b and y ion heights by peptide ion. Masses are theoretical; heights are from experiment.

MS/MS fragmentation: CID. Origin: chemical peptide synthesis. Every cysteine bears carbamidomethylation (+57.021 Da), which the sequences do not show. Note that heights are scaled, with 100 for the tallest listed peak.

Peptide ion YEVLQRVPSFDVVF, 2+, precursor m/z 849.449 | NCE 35
265.155	2	y2
293.113	2	b2
392.182	2	b3
479.250	1	y4
505.266	1	b4
597.319	2	y10++
626.318	1	y5
633.324	2	b5
653.861	2	y11++
667.841	18	b11++
703.396	17	y12++
713.350	1	y6
717.375	95	b12++
766.909	100	b13++
767.917	20	y13++
789.425	6	b6
810.403	42	y7
888.494	56	b7
909.472	5	y8
985.547	1	b8
1065.573	5	y9
1072.579	2	b9
1193.631	4	y10
1219.647	8	b10
1306.715	1	y11
1334.674	3	b11
1433.742	7	b12

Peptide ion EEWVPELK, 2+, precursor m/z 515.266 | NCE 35
259.092	2	b2
260.197	2	y2
386.224	3	y6++
486.292	100	y4
544.240	2	b4
585.361	5	y5
771.440	7	y6

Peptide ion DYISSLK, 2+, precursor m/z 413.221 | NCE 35
279.098	51	b2
347.229	5	y3
355.708	1	y6++
392.182	13	b3
434.261	38	y4
479.214	1	b4
547.345	100	y5